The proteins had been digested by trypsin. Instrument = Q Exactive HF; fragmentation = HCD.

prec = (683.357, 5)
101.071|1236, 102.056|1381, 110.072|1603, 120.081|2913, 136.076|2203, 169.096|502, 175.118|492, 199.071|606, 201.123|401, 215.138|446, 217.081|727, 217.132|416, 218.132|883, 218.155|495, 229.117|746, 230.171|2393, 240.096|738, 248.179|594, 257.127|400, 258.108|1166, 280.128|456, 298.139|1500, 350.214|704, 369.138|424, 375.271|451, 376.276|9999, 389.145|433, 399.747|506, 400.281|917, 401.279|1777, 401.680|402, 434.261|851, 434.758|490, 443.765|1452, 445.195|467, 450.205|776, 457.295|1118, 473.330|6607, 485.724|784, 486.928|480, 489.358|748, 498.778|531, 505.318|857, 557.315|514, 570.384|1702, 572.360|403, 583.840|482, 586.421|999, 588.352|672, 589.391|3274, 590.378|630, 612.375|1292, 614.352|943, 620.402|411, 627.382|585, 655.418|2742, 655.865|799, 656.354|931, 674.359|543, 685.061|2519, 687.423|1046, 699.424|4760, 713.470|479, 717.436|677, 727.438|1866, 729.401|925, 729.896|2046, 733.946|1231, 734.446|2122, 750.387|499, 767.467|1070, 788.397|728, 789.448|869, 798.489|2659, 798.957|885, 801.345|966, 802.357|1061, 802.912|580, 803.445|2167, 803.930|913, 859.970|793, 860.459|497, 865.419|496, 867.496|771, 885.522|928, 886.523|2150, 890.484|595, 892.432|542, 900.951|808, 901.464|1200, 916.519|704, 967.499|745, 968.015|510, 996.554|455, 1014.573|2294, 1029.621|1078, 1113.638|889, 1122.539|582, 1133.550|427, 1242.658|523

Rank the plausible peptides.
(tmt)-NLLEVSEVEQELAC(cam)QNDHSSALQNVK(tmt)
ID confidence: very strong
Runners-up: none close

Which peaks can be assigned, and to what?
376.276 [y(1)] | 589.391 [y(3)] | 717.436 [y(4)] | 865.419 [y(13)++] | 900.951 [y(14)++] | 457.295 [b(2)] | 570.384 [b(3)] | 699.424 [b(4)] | 798.489 [b(5)] | 885.522 [b(6)] | 1014.573 [b(7)] | 1113.638 [b(8)] | 1242.658 [b(9)] | 572.360 [y(3)-NH3] | 892.432 [y(14)-NH3++] | 996.554 [b(7)-H2O] | 445.195 [int(EVSE)] | 101.071 [imm(Q)] | 102.056 [imm(E)] | 110.072 [imm(H)] | 230.171 [intact tag]

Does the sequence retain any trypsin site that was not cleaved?
It has none.

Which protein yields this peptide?
Vacuolar protein sorting-associated protein 45 (Vps45, O08700), residues 346 to 371.

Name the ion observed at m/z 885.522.
The identity of the m/z 885.522 peak is b(6): the first 6 residues (NLLEVS), charge 1+.

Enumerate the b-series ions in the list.
b2, b3, b4, b5, b6, b7, b8 and b9.